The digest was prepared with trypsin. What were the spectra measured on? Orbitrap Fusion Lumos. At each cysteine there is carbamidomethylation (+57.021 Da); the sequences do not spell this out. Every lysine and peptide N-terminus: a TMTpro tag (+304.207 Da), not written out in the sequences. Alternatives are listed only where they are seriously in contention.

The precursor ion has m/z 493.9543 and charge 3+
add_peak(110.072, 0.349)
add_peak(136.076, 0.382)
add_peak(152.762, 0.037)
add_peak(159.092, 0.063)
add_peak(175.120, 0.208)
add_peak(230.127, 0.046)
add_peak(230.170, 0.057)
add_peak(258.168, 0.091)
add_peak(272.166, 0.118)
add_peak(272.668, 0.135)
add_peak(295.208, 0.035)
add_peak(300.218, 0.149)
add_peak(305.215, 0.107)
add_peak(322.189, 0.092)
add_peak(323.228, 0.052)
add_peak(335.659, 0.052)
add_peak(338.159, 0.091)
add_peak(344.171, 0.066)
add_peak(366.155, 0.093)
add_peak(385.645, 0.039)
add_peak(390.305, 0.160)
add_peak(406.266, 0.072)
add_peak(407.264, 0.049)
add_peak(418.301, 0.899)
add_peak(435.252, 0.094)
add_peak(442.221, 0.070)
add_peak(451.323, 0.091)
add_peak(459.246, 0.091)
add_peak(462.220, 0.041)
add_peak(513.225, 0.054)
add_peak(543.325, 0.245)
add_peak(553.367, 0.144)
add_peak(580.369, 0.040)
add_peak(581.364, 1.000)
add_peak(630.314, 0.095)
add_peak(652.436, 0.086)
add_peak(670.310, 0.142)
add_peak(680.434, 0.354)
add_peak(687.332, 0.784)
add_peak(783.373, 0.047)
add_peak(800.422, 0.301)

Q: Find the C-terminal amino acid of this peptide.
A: Arginine (R)

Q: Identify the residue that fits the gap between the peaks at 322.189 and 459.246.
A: Gap: 137.057 | Match: histidine (H) | Residue mass: 137.059

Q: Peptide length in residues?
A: It has 10 residues.

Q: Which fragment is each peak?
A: y(1) (175.120); y(2) (322.189); y(3) (459.246); y(3) 2+ (230.127); y(5) (630.314); y(6) (687.332); y(6) 2+ (344.171); y(7) (800.422); b(1) (418.301); b(2) (581.364); b(3) (680.434); y(3)-NH3 (442.221); y(6)-NH3 (670.310); y(6)-NH3 2+ (335.659); a(1) (390.305); a(2) (553.367); a(3) (652.436); int. GGNH (366.155); immonium H (110.072); immonium Y (136.076); tag ion (305.215)

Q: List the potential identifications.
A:
- LYVIGGNHFR (0.99)

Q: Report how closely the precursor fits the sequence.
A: The error is +6.2 ppm, given a calculated m/z of 493.9512.

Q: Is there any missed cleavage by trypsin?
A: Zero missed sites.

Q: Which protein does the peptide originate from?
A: Kelch-like protein 9 (Klhl9, Q6ZPT1), residues 495 to 504 (not unique: other genes encoding it, 1).

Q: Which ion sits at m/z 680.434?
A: m/z 680.434 is due to b(3), that is, the first 3 residues (LYV), charge 1+.